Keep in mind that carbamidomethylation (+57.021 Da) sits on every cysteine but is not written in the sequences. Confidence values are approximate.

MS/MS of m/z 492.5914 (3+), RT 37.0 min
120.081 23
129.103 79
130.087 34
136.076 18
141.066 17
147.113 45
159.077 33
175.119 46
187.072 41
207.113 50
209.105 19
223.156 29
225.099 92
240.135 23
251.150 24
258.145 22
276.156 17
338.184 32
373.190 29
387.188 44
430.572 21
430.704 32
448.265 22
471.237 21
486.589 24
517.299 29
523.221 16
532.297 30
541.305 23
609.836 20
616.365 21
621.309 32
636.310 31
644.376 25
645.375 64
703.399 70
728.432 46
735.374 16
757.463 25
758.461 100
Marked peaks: 147.113: y1 +K; 276.156: y2 +E; 517.299: y4 +IQ; 616.365: y5 +V; 703.399: y6 +S; 541.305: y10²⁺; 609.836: y11²⁺ +H; 430.572: y12³⁺ +A; 187.072: b2 +GE; 523.221: b6; 636.310: b7 +L; 387.188: b8²⁺ +H; 430.704: b9²⁺ +S; 129.103: y1-H2O; 130.087: y1-NH3; 258.145: y2-H2O; 532.297: y10-H2O²⁺; 471.237: b10-H2O²⁺; 159.077: a2; 486.589: precursor-H2O³⁺; 338.184: internal LHS
Hits:
1) GEAHGALHSVIQEK: 99%
Monoisotopic mass: 1474.7528 Da | Error: -0.3 ppm | Explained intensity: 50% | Protein match: KICSTOR complex protein SZT2 (SZT2, Q5T011) | Location: 1425-1438 | Measured neutral mass: 1474.752 Da | Order not shown by the fragments: G1-E2, G5-A6, I11-Q12

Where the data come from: Sample: Homo sapiens. Sample details: run type: fraction series; strain: HEK293; material: cells; dose: 250 µg peptide; fraction: 05. Proteolytic enzyme: trypsin. Fragment ions were generated by HCD.